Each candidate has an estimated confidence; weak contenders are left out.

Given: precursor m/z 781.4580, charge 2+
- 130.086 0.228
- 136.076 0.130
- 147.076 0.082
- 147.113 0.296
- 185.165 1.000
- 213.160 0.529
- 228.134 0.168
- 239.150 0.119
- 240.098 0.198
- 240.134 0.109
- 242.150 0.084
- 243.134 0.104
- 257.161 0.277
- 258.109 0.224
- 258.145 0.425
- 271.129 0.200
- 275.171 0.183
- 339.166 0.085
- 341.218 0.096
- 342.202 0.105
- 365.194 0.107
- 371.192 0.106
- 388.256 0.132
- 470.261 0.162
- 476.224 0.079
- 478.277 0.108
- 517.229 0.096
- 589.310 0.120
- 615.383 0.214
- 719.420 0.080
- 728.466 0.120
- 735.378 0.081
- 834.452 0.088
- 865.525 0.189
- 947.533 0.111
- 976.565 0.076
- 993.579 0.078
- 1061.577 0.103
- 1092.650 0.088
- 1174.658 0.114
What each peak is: 147.113 (y_1 +K); 275.171 (y_2 +Q); 388.256 (y_3 +L); 615.383 (y_5 +NL); 728.466 (y_6 +I); 865.525 (y_7 +H); 993.579 (y_8 +Q); 1092.650 (y_9 +V); 213.160 (b_2 +VI); 342.202 (b_3 +E); 470.261 (b_4 +Q); 834.452 (b_7 +VQH); 947.533 (b_8 +I); 1061.577 (b_9 +N); 1174.658 (b_10 +L); 130.086 (y_1-NH3); 257.161 (y_2-H2O); 258.145 (y_2-NH3); 976.565 (y_8-NH3); 185.165 (a_2); 228.134 (int QV); 240.098 (int EQ-H2O); 242.150 (int LQ); 243.134 (int IE); 258.109 (int EQ); 341.218 (int INL); 365.194 (int VQH); 371.192 (int IEQ); 478.277 (int VQHI)
Assignment: VIEQVQHINLLQK 0.99
Mods: none | Bonds covered: 11 of 12 | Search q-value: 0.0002 | Organism: Equus caballus | Precursor neutral mass: 1560.901 Da

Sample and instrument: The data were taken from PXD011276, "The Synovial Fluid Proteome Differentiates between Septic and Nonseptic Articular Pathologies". Organism(s): Equus caballus. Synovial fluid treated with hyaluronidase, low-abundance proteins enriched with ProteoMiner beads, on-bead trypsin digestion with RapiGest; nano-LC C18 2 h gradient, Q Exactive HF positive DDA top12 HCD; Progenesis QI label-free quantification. Sample details: material: synovial fluid; health: osteoarthritis; extract: ProteoMiner low-abundance protein enrichment, on-bead tryptic digest. Proteins were digested with trypsin.